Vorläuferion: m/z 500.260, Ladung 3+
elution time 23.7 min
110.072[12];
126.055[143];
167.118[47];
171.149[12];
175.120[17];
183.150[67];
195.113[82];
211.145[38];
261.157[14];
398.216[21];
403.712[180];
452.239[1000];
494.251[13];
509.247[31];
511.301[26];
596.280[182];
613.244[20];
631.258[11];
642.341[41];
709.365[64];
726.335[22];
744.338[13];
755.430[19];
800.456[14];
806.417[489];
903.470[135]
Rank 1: EDKEEILMLHNK (prob. 0.90)
Modifications: none; Elemental formula: C64H107N17O22S; Theoretical neutral mass: 1497.7497 Da; Share of listed intensity explained: 8%; Source protein: Cysteine-rich secretory protein LCCL domain-containing 2 (CRISPLD2, Q9H0B8); Location: 54-65; Residues whose order the peaks leave open: E1-E5, N11-K12
Assignments: 110.072 = Imm-H; 261.157 = y2; 398.216 = y3; 494.251 = parent-H2O(3+); 511.301 = y4; 613.244 = b5-H2O; 631.258 = b5; 642.341 = y5; 726.335 = b6-H2O; 744.338 = b6; 755.430 = y6

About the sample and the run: Species: Homo sapiens. Proteomic analysis of colon biopsy tissue from ulcerative colitis patients, comparing responders and non-responders to infliximab, and severe versus mild disease without infliximab history. The aim is to identify candidate drug targets and predictors of non-response to infliximab. Sample details: material: colon biopsy tissue; clinical group: severe ulcerative colitis; treatment: none (no infliximab history). The peptides result from digestion with trypsin. Tandem mass spectra were obtained on Orbitrap Exploris 480 by means of HCD fragmentation.